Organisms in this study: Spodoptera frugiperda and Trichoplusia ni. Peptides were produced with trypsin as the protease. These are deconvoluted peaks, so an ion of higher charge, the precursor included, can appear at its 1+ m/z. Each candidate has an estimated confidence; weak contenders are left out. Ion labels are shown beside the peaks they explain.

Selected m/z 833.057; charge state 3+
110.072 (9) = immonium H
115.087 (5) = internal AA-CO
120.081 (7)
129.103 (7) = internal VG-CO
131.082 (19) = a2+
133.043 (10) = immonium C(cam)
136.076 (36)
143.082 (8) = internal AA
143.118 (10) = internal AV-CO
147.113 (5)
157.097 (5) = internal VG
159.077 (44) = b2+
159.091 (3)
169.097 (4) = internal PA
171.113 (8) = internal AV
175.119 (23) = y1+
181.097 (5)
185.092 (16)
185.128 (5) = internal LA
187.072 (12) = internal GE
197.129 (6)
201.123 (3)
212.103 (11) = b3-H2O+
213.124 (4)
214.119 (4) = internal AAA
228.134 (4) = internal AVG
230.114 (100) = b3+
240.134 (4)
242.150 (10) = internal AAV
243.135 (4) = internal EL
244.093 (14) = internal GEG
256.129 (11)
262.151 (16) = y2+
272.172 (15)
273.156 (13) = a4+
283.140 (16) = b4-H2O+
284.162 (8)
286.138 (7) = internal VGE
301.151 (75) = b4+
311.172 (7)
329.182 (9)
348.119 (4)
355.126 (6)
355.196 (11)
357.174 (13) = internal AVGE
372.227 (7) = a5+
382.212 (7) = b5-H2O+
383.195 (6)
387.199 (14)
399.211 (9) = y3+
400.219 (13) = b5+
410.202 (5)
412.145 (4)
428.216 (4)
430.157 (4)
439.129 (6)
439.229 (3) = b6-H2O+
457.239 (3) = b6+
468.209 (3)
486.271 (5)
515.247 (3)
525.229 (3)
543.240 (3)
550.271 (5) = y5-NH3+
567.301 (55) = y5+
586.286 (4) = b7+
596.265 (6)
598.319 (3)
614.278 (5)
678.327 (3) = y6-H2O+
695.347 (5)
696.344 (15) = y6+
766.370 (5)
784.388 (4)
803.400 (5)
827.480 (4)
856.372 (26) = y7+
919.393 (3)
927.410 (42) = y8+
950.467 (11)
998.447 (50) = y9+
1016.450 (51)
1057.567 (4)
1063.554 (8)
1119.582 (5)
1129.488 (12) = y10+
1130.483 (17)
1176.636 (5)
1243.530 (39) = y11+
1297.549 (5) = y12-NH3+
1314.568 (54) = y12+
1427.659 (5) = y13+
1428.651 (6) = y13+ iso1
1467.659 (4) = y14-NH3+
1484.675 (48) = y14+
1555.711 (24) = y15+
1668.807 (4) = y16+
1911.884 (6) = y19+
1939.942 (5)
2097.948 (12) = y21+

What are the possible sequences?
SAAAVGEGGELAGLANMAAC[Carbamidomethyl]EPAHSR
How sure: 99%

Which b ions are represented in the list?
b2, b3, b4, b5, b6 and b7.

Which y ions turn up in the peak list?
y1, y2, y3, y5, y6, y7, y8, y9, y10, y11, y12, y13, y14, y15, y16, y19 and y21.

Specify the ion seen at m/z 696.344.
That peak, m/z 696.344, is y6+: the last 6 residues (EPAHSR), charge 1+.